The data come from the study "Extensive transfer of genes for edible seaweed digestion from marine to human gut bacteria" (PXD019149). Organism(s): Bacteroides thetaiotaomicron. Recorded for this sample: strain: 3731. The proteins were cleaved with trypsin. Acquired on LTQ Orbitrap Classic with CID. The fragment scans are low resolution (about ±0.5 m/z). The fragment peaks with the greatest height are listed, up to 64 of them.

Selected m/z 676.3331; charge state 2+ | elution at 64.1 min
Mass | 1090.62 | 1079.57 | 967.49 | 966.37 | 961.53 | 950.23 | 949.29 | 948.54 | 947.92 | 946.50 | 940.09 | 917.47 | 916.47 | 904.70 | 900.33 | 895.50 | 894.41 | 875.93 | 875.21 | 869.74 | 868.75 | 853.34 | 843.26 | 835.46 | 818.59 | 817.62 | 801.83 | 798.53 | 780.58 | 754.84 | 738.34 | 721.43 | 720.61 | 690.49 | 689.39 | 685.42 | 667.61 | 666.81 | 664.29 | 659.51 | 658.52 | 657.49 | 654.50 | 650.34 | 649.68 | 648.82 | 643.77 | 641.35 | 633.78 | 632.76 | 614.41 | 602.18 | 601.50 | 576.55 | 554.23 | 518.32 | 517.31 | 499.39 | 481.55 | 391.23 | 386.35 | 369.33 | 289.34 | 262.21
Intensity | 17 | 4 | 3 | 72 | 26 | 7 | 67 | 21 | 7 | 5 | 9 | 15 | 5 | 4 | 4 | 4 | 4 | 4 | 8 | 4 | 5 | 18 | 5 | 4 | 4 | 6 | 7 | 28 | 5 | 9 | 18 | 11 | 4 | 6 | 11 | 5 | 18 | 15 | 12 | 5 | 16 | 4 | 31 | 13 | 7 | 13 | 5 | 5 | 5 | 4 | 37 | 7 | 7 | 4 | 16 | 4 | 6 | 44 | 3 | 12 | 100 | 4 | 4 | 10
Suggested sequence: NFEYLADLPGGR
Estimated confidence: very high, 99%
Modifications: none
Molecular formula: C61H90N16O19
Monoisotopic mass: 1350.6568 Da
Precursor mass error: -3.8 ppm
Explained intensity: 57%
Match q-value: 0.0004
Neutral mass: 1350.652 Da
Order taken from the database: N1-F2, G10-R12
Marked peaks:
m/z 262.21: b2
m/z 289.34: y3
m/z 369.33: y4-NH3
m/z 386.35: y4
m/z 391.23: b3
m/z 499.39: y5
m/z 554.23: b4
m/z 614.41: y6
m/z 650.34: b5-NH3
m/z 667.61: parent-H2O^2
m/z 685.42: y7
m/z 721.43: b6-NH3
m/z 738.34: b6
m/z 780.58: y8-H2O
m/z 798.53: y8
m/z 835.46: b7-H2O
m/z 853.34: b7
m/z 948.54: b8-H2O
m/z 961.53: y9
m/z 966.37: b8
m/z 967.49: b8 13C
m/z 1090.62: y10